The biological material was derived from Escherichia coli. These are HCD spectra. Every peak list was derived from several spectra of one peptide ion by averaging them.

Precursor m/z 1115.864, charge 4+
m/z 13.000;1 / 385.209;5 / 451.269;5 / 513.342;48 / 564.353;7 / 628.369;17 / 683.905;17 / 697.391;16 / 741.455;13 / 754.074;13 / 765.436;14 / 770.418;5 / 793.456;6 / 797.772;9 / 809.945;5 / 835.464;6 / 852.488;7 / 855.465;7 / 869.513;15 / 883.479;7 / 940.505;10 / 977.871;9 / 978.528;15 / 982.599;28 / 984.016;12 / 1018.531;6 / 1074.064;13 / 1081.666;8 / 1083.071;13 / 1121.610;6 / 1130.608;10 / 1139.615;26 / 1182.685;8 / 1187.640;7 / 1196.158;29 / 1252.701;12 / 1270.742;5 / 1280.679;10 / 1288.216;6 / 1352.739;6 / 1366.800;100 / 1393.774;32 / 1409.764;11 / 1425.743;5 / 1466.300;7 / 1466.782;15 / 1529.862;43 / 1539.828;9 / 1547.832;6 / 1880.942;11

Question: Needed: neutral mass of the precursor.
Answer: With 1.00728 as the proton mass, (m/z − 1.00728) × 4 = 4459.427 Da.

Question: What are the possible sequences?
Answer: TLVHLTQTKEELPQFNSPTILLAENIYPSTVLQLDPAVVK
Certainty: 0.99

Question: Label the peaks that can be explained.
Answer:
internal PSTV: 385.209
b4: 451.269
y5: 513.342
b5: 564.353
y6: 628.369
y13++: 683.905
b12++: 697.391
y7: 741.455
y14++: 765.436
b7: 793.456
b21+++: 797.772
b14++: 809.945
b22+++: 835.464
y8-NH3: 852.488
y8: 869.513
b15++: 883.479
b16++: 940.505
b26+++: 977.871
y9: 982.599
b17++: 984.016
b19-H2O++: 1074.064
y10: 1081.666
b19++: 1083.071
b20-H2O++: 1130.608
b20++: 1139.615
b21-NH3++: 1187.640
b21++: 1196.158
b22++: 1252.701
b11: 1280.679
b23++: 1288.216
b24++: 1352.739
y13: 1366.800
b12: 1393.774
b25++: 1409.764
b26++: 1466.300
b26++ isotope: 1466.782
y14: 1529.862
b27++: 1547.832